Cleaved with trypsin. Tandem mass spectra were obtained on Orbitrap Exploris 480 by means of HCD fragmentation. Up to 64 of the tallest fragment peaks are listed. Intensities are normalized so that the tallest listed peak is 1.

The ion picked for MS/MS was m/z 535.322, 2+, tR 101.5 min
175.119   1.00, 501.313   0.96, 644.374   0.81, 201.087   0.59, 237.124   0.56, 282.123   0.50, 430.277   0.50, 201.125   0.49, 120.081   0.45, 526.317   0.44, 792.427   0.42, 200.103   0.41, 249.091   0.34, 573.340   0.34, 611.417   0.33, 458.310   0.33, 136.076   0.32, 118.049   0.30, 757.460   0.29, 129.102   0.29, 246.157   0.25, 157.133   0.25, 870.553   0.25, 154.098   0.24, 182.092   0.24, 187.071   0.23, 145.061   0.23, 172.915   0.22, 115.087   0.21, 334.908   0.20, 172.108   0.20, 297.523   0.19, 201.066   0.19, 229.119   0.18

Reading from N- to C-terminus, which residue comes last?
It is arginine (R).

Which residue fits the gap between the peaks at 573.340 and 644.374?
The difference is 71.034, which corresponds to alanine (A), residue mass 71.037.

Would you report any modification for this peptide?
No reportable modification.

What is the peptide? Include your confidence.
QALIADLIGR
Assignment confidence: 0.99

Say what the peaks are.
172.108 is a2; 175.119 is y1; 182.092 is b2-H2O; 200.103 is b2; 458.310 is y4; 526.317 is parent-H2O²⁺; 573.340 is y5; 644.374 is y6; 757.460 is y7; 870.553 is y8

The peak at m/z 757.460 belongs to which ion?
m/z 757.460 is due to y7, that is, the last 7 residues (IADLIGR), charge 1+.

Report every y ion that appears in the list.
y1, y4, y5, y6, y7 and y8.